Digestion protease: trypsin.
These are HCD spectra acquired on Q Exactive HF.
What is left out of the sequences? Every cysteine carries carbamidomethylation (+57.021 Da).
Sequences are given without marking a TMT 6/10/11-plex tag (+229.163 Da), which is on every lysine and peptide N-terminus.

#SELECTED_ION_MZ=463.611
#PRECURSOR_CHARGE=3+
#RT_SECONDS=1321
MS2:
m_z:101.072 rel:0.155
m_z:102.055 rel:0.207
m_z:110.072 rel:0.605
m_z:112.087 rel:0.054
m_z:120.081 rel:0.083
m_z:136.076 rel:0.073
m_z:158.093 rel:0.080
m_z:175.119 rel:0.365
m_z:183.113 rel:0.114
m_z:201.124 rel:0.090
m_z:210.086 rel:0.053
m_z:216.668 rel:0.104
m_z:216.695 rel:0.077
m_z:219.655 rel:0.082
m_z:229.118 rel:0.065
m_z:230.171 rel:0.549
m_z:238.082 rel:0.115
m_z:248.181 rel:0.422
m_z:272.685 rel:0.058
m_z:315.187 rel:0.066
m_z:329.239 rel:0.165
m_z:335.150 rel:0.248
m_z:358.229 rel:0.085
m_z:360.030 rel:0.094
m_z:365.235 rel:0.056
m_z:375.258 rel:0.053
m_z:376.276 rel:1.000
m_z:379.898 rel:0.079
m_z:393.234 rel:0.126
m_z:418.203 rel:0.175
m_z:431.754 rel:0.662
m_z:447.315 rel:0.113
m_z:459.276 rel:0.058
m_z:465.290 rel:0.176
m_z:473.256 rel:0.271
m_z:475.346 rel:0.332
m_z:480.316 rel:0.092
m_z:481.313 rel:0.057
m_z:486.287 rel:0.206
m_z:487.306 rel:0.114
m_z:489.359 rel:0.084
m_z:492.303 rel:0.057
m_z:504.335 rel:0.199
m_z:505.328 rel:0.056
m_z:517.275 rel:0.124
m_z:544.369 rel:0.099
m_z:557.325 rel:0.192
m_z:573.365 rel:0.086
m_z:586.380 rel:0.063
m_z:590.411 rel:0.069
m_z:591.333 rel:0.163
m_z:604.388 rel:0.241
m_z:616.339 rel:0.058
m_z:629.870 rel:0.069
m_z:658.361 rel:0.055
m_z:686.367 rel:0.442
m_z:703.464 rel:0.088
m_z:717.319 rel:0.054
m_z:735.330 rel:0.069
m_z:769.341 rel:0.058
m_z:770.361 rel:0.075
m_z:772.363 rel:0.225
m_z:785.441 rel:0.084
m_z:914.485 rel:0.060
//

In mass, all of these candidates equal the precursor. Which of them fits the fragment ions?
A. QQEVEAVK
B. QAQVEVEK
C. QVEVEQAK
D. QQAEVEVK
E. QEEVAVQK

Select D (QQAEVEVK). Counting the matched b and y ions gives 5 for A, 6 for B, 3 for C, 9 for D and 3 for E.

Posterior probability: 0.99
Peak identities: 376.276 y1, 475.346 y2, 604.388 y3, 358.229 b1, 486.287 b2, 557.325 b3, 686.367 b4, 785.441 b5, 914.485 b6, 586.380 y3-H2O, 101.072 Imm-Q, 102.055 Imm-E, 230.171 cleaved tag